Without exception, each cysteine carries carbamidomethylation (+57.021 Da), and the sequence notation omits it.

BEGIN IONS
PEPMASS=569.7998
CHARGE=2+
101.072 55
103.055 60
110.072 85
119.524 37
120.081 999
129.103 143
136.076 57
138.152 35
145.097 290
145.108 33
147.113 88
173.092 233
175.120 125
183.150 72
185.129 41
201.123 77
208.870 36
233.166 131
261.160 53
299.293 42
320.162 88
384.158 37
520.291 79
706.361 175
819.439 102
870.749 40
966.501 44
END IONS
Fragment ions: 120.081 imm F | 145.097 a2 | 173.092 b2 | 706.361 y6 | 233.166 internal-FL-CO | 175.120 y1 | 819.439 y7 | 320.162 b3 | 520.291 y4 | 261.160 internal-FL | 966.501 y8 | 185.129 internal-LA
Possible sequences:
1) TAFLADTMLR, probability 0.50
2) TAFIADTMLR, probability 0.50
Mass alone cannot separate the I and L versions.
Measured neutral mass: 1137.585 Da

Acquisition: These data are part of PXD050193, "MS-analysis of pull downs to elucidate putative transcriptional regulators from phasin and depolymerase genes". The sample is from Cupriavidus necator H16. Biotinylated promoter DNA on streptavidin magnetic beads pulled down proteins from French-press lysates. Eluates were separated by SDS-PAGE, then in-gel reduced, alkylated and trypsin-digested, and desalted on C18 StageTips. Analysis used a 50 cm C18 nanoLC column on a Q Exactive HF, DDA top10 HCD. Proteolytic enzyme: trypsin. The instrument in this experiment was Q Exactive HF. Fragments with a clear isotope pattern were recalculated as singly charged ions.